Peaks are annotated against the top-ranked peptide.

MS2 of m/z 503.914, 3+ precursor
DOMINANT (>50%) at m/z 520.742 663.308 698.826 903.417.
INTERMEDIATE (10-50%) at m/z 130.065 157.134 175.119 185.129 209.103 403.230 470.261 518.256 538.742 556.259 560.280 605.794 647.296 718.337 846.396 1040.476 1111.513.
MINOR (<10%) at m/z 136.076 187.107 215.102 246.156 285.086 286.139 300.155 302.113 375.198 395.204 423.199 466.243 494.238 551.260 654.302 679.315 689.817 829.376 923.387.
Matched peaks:
- 175.12: y1
- 403.23: y3
- 518.26: y4
- 647.30: y5
- 718.34: y6
- 846.40: y7
- 903.42: y8
- 1040.48: y9
- 520.74: y9++
- 1111.51: y10
- 556.26: y10++
- 605.79: y11++
- 663.31: y12++
- 698.83: y13++
- 185.13: b2
- 300.16: b3
- 470.26: b5
- 829.38: y7-NH3
- 654.30: y12-H2O++
- 689.82: y13-H2O++
- 157.13: a2
- 187.11: DV-CO internal
- 209.10: AH internal
- 215.10: DV internal
- 286.14: ADV internal
- 423.20: DVAH internal
Ranking:
1. LADVAHGQAEDIDR, 99%
Modifications: none | Chemical formula: C62H100N20O24 | Calculated monoisotopic mass: 1508.7219 Da | Backbone bonds with an ion: 12 of 13 | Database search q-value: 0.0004

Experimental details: Digestion: trypsin. Spectra from Q Exactive, fragmentation method HCD.